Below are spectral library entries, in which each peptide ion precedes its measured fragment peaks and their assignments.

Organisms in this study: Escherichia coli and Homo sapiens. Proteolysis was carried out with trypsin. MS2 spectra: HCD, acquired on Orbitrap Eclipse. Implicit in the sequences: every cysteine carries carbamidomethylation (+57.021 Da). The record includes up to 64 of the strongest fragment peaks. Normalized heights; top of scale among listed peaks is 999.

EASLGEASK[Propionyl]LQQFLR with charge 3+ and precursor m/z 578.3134
110.0710,109
120.0805,269 imm F
129.1019,159
136.0754,218
140.1066,663
147.1124,113
155.0812,93
157.1333,64
173.0917,210 a2+
173.1281,168 internal SL-CO
175.1186,407 y1+
181.5476,270
183.0760,123 b2-H2O+
185.1644,83
187.0711,123 internal GE
199.1802,329
201.0867,98 b2+
201.1231,163 internal SL
227.1750,284
233.1644,65
240.0975,73 internal GEA-H2O
242.1495,91 internal LQ
254.1496,157 internal SK[Propionyl]-H2O
258.1083,97 internal GEA
258.1449,63 internal SLG
270.1081,191 b3-H2O+
272.1600,119 internal SK[Propionyl]
288.1186,87 b3+
288.2026,171 y2+
325.1868,133 internal ASK[Propionyl]-H2O
337.1890,158
340.2588,76
343.1976,81 internal ASK[Propionyl]
350.2188,65
355.0699,145
355.1971,170
357.0674,85
365.1820,64
383.1924,151 b4-H2O+
423.2168,96
435.2713,342 y3+
440.2137,131 b5-H2O+
446.2353,93
545.3100,69
546.3050,88 y4-NH3+
557.3401,172
563.3298,527 y4+
569.2570,125 b6-H2O+
610.3425,85
616.3408,102
640.2929,102 b7-H2O+
642.3286,76
658.3038,70 b7+
674.3632,242 y5-NH3+
687.3818,74
691.3882,999 y5+
703.4172,107
787.4473,109 y6-NH3+
804.4725,849 y6+
816.5013,226
929.5853,357
988.5917,154 y7+
1075.6243,181 y8+
1146.6628,102 y9+
Conf.: 0.90

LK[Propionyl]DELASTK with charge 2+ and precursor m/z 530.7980
84.0449,35 imm E-H2O
84.0813,348 imm K-NH3
84.8194,39
86.0937,40
86.0969,704 imm L/I
89.0715,37
101.0716,50
128.1079,38
129.1031,239 y1-H2O+
130.0872,91 y1-NH3+
131.1188,40
136.0767,40
140.1013,39
140.1079,785
147.1138,199 y1+
157.1347,69 internal LA-CO
173.1205,40
173.1296,817
175.1203,77
183.0777,46
185.1298,35 internal LA
200.1045,107
201.1249,250
213.1250,67
217.0836,54 internal DE-CO
230.1518,42 y2-H2O+
245.0788,85 internal DE
248.1625,149 y2+
281.1884,94 b2-NH3+
282.1473,35
284.1629,34
298.2149,289 b2+
300.1578,108 internal K[Propionyl]D
303.2165,61
335.1953,261 y3+
358.1639,116 internal DEL
362.2065,105
385.2478,89 a3+
406.2330,175 y4+
413.2430,73 b3+
429.2018,132 internal K[Propionyl]DE
460.2556,36
474.2603,203 y8++
475.2914,56
476.2950,58
502.2469,39
513.2906,41
519.3183,128 y5+
528.3299,77
542.2872,70 b4+
589.2989,54
630.3517,42 y6-H2O+
648.3618,161 y6+
659.4146,103
660.4173,165
702.3835,60
745.3783,50 y7-H2O+
759.4860,83
763.3892,999 y7+
777.3803,55
859.5302,109
860.5336,473
862.4155,72
947.5114,297 y8+
Conf.: 0.90